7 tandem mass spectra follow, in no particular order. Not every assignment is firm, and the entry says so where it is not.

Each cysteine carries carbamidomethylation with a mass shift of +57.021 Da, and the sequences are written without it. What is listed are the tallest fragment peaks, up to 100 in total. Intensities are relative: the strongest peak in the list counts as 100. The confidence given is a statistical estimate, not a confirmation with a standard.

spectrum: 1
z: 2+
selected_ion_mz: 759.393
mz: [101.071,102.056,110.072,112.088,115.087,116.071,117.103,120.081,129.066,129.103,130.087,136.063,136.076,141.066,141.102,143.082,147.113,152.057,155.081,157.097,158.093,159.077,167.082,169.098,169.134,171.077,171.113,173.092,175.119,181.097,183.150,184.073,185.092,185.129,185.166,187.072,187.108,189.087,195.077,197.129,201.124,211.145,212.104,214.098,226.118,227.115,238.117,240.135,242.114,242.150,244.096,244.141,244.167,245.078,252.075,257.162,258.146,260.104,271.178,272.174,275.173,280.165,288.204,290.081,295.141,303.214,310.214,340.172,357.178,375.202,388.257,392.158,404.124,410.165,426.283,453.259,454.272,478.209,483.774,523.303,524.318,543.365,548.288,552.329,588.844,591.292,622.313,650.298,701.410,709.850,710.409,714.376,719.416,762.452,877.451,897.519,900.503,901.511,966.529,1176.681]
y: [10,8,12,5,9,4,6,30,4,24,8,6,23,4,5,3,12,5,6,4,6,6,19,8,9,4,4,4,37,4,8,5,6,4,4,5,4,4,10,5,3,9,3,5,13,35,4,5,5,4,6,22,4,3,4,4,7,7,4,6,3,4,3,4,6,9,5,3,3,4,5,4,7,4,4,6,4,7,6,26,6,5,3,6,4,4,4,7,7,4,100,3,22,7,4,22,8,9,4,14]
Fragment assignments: 710.409 is parent-H3PO4²⁺, 175.119 is y1, 227.115 is b2-NH3, 523.303 is b5-H3PO4, 244.141 is b2, 897.519 is y8, 1176.681 is y11-H3PO4, 101.071 is imm Q, 102.056 is imm E, 158.093 is y1-NH3, 483.774 is y9-H3PO4²⁺, 112.088 is imm R-NH3, 543.365 is y5, 271.178 is y2-NH3, 877.451 is b8-H3PO4, 588.844 is y11-H3PO4²⁺, 966.529 is y9-H3PO4, 454.272 is b4, 426.283 is a4, 288.204 is y2
Putative IDs:
1) SRPLS[+79.9663]PQEIAALR [0.99]

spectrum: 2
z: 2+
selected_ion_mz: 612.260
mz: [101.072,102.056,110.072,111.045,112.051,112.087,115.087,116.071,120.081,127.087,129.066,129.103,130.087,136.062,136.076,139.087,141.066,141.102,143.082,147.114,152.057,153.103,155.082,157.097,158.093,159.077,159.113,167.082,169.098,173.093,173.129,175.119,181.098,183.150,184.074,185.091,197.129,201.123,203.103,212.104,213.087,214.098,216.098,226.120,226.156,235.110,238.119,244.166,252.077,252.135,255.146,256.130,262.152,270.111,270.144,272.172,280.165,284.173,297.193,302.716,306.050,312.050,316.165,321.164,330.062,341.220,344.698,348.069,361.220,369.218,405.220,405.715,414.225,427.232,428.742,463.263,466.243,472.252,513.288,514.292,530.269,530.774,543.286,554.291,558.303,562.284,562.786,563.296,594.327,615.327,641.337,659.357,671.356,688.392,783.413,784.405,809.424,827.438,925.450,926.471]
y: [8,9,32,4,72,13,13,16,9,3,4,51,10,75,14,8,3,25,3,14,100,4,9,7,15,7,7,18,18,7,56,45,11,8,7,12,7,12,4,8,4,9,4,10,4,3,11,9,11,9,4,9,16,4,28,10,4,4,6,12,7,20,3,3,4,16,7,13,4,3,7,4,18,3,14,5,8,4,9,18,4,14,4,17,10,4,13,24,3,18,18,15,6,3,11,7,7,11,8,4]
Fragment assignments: 173.129 is a2, 175.119 is y1, 270.144 is b3-H3PO4, 262.152 is y2, 659.357 is y6-H3PO4, 158.093 is y1-NH3, 112.087 is imm R-NH3, 201.123 is b2, 558.303 is y5-H3PO4, 101.072 is imm Q, 361.220 is y3, 472.252 is y4-NH3, 369.218 is b4-H3PO4
Putative IDs:
1) SLS[+79.9663]VTS[+79.9663]QVSR [0.85]
2) SLS[+79.9663]VT[+79.9663]SQVSR [0.10]
These differ only in where the modification sits.

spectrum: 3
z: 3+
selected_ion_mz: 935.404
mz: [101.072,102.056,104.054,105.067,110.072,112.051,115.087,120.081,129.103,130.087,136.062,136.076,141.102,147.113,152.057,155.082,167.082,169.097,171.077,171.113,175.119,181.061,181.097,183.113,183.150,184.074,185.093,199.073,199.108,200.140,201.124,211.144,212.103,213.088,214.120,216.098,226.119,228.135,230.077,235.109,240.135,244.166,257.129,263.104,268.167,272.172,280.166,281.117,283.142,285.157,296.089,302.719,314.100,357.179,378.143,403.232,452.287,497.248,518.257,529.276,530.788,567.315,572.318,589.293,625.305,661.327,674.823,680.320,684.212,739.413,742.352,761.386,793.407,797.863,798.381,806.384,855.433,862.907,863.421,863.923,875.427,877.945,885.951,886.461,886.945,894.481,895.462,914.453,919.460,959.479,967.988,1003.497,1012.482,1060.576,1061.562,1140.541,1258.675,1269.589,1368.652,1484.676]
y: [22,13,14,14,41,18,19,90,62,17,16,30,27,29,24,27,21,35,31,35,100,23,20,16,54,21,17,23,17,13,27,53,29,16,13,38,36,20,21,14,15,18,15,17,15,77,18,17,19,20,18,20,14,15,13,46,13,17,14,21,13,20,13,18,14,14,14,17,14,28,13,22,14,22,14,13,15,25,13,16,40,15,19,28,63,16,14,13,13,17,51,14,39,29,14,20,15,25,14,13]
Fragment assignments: 175.119 is y1, 967.988 is y17²⁺, 403.232 is y3, 110.072 is imm H, 875.427 is y8, 1012.482 is y9, 1269.589 is y11, 862.907 is y15²⁺, 761.386 is y7, 797.863 is y14-NH3²⁺, 101.072 is imm Q, 567.315 is int(PLLQD), 1140.541 is y10, 589.293 is y5, 959.479 is y17-NH3²⁺, 357.179 is int(LQD), 1003.497 is y18²⁺, 518.257 is y4, 1368.652 is y12, 452.287 is int(PLLQ), 102.056 is imm E, 742.352 is y13²⁺, 806.384 is y14²⁺, 919.460 is y16²⁺
Putative IDs:
1) AS[+79.9663]TDNDDAPLLQDVEQHNTAADVER [0.70]
2) AST[+79.9663]DNDDAPLLQDVEQHNTAADVER [0.30]
These differ only in where the modification sits.

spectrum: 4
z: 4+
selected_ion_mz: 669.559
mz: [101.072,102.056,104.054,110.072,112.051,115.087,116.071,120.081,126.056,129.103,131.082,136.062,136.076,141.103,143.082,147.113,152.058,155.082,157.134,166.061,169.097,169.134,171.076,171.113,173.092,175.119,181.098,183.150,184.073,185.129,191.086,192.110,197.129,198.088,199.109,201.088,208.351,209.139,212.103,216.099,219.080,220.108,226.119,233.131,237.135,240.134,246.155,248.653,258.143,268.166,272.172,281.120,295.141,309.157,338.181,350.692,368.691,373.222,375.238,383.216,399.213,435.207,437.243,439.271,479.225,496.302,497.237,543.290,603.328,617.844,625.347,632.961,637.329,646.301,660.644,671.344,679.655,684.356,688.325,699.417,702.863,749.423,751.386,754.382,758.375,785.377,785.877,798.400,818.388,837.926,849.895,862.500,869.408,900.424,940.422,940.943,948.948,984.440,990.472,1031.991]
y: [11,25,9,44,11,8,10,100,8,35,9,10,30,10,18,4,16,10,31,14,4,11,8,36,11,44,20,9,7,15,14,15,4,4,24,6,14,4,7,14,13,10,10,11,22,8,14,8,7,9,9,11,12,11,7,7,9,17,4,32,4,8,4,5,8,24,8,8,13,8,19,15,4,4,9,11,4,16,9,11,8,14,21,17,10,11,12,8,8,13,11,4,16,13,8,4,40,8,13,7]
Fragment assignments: 120.081 is imm F, 175.119 is y1, 110.072 is imm H, 948.948 is y17²⁺, 383.216 is y3, 157.134 is a2, 102.056 is imm E, 496.302 is y4, 625.347 is y5, 754.382 is y6, 869.408 is y7, 192.110 is y3²⁺, 185.129 is b2, 632.961 is y17³⁺, 246.155 is y2, 900.424 is y16²⁺, 990.472 is y18-H3PO4²⁺, 785.877 is y14²⁺ isotope, 849.895 is y15²⁺, 785.377 is y14²⁺, 226.119 is int(GPA), 368.691 is y6-H2O²⁺, 248.653 is y4²⁺, 435.207 is y7²⁺, 984.440 is y8, 940.422 is y17-NH3²⁺
Putative IDs:
1) IAPTNTT[+79.9663]PTEGRGPAFDDEELHAR [0.85]
2) IAPT[+79.9663]NTTPTEGRGPAFDDEELHAR [0.10]
3) IAPTNT[+79.9663]TPTEGRGPAFDDEELHAR [0.05]
These differ only in where the modification sits.

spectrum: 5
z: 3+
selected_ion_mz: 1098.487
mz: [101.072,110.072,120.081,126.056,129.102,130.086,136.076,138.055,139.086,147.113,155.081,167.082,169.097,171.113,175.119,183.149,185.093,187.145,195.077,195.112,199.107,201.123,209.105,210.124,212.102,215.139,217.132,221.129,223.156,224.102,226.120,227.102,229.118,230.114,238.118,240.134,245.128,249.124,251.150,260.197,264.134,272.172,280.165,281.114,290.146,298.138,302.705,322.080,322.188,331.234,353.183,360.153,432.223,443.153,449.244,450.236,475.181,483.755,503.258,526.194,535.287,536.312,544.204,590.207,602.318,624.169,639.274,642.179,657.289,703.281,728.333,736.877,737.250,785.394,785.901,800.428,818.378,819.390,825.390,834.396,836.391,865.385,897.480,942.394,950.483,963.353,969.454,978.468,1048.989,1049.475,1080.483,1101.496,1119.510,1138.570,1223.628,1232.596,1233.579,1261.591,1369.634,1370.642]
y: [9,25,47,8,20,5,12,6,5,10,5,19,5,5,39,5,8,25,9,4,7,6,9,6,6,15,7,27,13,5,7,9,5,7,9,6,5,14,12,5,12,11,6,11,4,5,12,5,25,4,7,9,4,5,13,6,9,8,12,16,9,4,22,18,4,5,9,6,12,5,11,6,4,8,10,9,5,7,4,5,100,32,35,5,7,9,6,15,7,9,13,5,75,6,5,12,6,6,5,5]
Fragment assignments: 120.081 is imm F, 175.119 is y1, 897.480 is y8, 187.145 is a2, 590.207 is int(PFDDD), 215.139 is b2, 449.244 is y8²⁺, 503.258 is y4, 728.333 is y14-H2O²⁺, 475.181 is int(PFDD), 360.153 is int(PFD), 800.428 is y7, 483.755 is y9-H2O²⁺, 353.183 is int(ASPP), 736.877 is y15-H3PO4²⁺, 1233.579 is y24²⁺, 1370.642 is b13-H3PO4, 834.396 is y16²⁺, 825.390 is y16-H2O²⁺, 290.146 is y2, 195.112 is y3²⁺
Putative IDs:
1) TLSS[+79.9663]PFDDDIPSIASPPPGT[+79.9663]PGSPPTVNVDR [0.45]
2) TLSS[+79.9663]PFDDDIPSIASPPPGTPGS[+79.9663]PPTVNVDR [0.10]
3) TLS[+79.9663]SPFDDDIPSIASPPPGT[+79.9663]PGSPPTVNVDR [0.10]
4) TLSSPFDDDIPSIAS[+79.9663]PPPGT[+79.9663]PGSPPTVNVDR [0.10]
These differ only in where the modification sits.

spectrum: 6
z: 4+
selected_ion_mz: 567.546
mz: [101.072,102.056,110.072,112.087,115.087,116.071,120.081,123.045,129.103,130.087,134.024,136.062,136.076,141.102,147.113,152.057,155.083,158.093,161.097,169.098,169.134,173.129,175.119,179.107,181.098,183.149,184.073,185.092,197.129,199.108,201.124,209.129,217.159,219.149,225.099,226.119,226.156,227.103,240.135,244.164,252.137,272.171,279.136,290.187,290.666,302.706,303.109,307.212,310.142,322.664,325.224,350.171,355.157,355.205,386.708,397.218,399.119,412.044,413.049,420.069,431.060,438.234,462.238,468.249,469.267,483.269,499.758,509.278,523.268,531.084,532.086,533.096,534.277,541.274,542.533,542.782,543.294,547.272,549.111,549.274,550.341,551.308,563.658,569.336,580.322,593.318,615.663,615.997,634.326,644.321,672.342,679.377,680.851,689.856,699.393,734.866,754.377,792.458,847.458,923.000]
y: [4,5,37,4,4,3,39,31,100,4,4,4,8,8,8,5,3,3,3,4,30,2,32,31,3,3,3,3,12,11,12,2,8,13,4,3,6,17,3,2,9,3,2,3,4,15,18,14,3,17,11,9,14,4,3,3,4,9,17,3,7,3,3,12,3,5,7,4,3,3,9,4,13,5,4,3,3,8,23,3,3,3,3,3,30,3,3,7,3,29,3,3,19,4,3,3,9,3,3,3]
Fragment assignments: 175.119 is y1, 580.322 is y5-CH4SO, 644.321 is y5, 322.664 is y5²⁺, 307.212 is b3-H2O, 325.224 is b3, 547.272 is y4, 499.758 is y8²⁺, 226.156 is b2, 102.056 is imm E, 483.269 is y4-CH4SO, 541.274 is y9-H3PO4²⁺, 112.087 is imm R-NH3, 290.666 is y5-CH4SO²⁺, 101.072 is imm Q, 792.458 is b7, 158.093 is y1-NH3, 386.708 is y6²⁺, 679.377 is b6, 923.000 is y16-H3PO4²⁺, 551.308 is b5, 699.393 is b13-H3PO4²⁺, 209.129 is b2-NH3
Putative IDs:
1) KPVPEQLKPAT[+79.9663]PEKPPM[+15.9949]QR [0.99]

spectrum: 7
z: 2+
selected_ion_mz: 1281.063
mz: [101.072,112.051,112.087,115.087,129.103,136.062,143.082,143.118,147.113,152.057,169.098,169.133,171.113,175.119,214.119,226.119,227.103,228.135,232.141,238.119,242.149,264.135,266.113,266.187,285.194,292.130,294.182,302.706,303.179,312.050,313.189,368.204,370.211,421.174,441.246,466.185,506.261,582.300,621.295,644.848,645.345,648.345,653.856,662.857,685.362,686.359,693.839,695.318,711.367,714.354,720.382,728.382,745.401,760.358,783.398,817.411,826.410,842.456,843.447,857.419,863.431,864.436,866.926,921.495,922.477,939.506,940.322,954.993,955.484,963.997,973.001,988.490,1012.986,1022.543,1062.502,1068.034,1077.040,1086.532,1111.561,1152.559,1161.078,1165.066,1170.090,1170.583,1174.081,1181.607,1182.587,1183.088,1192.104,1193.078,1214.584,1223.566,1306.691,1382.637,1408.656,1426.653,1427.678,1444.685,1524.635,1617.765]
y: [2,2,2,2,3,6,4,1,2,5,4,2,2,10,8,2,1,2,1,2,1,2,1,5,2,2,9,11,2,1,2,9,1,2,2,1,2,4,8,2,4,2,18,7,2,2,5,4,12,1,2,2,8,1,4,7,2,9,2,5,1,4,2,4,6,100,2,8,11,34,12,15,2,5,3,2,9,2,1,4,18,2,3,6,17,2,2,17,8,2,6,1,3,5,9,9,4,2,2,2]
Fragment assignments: 939.506 is y9, 963.997 is y18-H3PO4²⁺, 653.856 is y12-H3PO4²⁺, 711.367 is y13-H3PO4²⁺, 175.119 is y1, 294.182 is int(PPV), 1077.040 is y20-H3PO4²⁺, 842.456 is y8, 745.401 is y7, 817.411 is y15-H3PO4²⁺, 922.477 is y9-NH3, 1022.543 is y10-H3PO4, 693.839 is y12-H2O²⁺, 921.495 is y9-H2O, 112.087 is imm R-NH3, 648.345 is y6, 506.261 is int(PPVPD), 101.072 is imm Q, 1012.986 is y18²⁺, 303.179 is y3, 1524.635 is b13-H3PO4, 227.103 is int(PE), 466.185 is int(QRT[+79.9663]), 232.141 is y2, 760.358 is y13²⁺
Putative IDs:
1) [+42.0106]-TS[+79.9663]PEPPVPDDQRT[+79.9663]PPPPTFAGR [0.80]
2) [+42.0106]-T[+79.9663]SPEPPVPDDQRT[+79.9663]PPPPTFAGR [0.20]
These differ only in where the modification sits.

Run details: Sample source (organism): Neurospora crassa. enzyme=trypsin. The experiment used Q Exactive as its mass spectrometer.